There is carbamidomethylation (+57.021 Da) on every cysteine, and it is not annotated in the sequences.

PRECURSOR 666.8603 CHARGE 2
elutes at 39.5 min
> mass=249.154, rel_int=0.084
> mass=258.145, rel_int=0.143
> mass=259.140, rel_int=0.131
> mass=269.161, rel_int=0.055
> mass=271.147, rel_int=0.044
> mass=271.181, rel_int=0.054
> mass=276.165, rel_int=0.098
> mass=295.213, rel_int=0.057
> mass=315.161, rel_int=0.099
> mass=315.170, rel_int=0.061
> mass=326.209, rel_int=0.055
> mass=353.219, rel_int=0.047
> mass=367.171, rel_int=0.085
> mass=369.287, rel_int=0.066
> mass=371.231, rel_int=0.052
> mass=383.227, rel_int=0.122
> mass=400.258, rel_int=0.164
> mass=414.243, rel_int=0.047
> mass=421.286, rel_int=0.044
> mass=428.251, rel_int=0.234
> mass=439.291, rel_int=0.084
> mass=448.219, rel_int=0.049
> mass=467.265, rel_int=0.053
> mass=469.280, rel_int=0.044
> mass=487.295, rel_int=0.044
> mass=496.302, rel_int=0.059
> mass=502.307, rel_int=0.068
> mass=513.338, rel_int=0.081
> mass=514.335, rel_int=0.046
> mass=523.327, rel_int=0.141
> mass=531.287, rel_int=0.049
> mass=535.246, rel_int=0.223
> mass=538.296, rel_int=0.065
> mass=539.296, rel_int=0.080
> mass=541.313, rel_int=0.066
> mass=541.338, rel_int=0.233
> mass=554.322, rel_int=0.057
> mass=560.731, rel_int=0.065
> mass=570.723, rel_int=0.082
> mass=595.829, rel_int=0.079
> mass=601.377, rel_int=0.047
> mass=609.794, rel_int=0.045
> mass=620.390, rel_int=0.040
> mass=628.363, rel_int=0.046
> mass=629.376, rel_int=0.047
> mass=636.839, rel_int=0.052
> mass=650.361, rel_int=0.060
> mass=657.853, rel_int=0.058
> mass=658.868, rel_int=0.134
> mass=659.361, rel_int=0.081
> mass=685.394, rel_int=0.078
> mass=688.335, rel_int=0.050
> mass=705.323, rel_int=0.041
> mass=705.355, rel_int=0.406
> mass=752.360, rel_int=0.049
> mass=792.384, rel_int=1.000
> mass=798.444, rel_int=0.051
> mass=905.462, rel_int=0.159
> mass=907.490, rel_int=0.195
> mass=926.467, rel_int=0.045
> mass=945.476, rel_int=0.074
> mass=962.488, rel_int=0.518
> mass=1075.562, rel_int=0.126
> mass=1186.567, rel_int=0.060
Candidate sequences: {"SGLLGLSGLSGDTR": 0.99}
Mods: none
Elemental formula: C55H97N17O21
Source protein: Acetate kinase (ackA, Q577H6)
Explained peaks:
* 276.165 = y2
* 448.219 = y4
* 535.246 = y5
* 705.355 = y7
* 792.384 = y8
* 905.462 = y9
* 962.488 = y10
* 1075.562 = y11
* 538.296 = y11++
* 258.145 = b3
* 371.231 = b4
* 428.251 = b5
* 541.338 = b6
* 628.363 = b7
* 685.394 = b8
* 259.140 = y2-NH3
* 688.335 = y7-NH3
* 945.476 = y10-NH3
* 353.219 = b4-H2O
* 523.327 = b6-H2O
* 400.258 = a5
* 513.338 = a6
* 657.853 = parent-H2O++

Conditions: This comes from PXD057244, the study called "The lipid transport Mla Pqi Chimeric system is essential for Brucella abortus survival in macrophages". Species sampled: Brucella abortus. Conditions of this sample: material: cell lysate; extract: Strep-tag affinity pull-down of MpcA (MagStrep XT beads). Protease used: trypsin. The mass spectrometer used for acquisition was timsTOF Pro.